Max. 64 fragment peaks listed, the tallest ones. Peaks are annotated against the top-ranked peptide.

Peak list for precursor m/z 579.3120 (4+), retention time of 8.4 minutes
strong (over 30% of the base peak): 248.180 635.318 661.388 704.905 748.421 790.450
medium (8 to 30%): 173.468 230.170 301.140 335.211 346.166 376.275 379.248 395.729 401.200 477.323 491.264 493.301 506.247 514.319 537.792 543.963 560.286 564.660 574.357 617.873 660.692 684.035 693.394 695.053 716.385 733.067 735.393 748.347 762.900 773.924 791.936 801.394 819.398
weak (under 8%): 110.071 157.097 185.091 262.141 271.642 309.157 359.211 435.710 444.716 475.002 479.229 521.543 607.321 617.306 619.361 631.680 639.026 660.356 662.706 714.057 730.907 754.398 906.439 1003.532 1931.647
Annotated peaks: y(1) +K(+229.16) = 376.275, y(2) +T = 477.323, y(4) +SE = 693.394, y(5) +P = 790.450, y(5) 2+ = 395.729, y(6) 2+ +K(+229.16) = 574.357, y(7) 2+ +S = 617.873, y(8) 2+ +S = 661.388, y(9) 2+ +S = 704.905, y(10) 2+ +S = 748.421, y(11) 2+ +S = 791.936, b(3) +(+229.16)-SSS = 491.264, b(5) +SG = 635.318, b(7) +PS = 819.398, b(8) +S = 906.439, b(12) 2+ = 762.900, b(4)-H2O = 560.286, b(5)-H2O = 617.306, b(7)-H2O = 801.394, a(5) = 607.321, internal PS-CO = 157.097, internal PS = 185.091, internal SSSK(+229.16) = 619.361, cleaved tag = 230.170
Sequence: (+229.16)-SSSSGPSSSSSK(+229.16)PSETK(+229.16) (0.99)
Calculated mass: 2313.2268 Da
Precursor error: -3.4 ppm
Matched intensity: 54%
Bond coverage: 12 of 16
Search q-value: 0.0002
Protein: Hsp90 chaperone protein kinase-targeting subunit (CTHT_0026190, G0S6B8)
Location: 205-221
Species: Chaetomium thermophilum
Precursor neutral mass: 2313.219 Da
Residues the ladder does not order: S1-S3, S4-G5, S14-E15

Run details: The sample comes from Thermochaetoides thermophila. Sample conditions: strain: CGMCC 3.17990; material: mycelium; medium: CCM medium; time: 3 days growth; temperature: 30, 50 and 55 °C mixed in one TMT set; fraction: 3. The enzyme used for digestion was trypsin. How were the spectra acquired? On Q Exactive Plus, using HCD.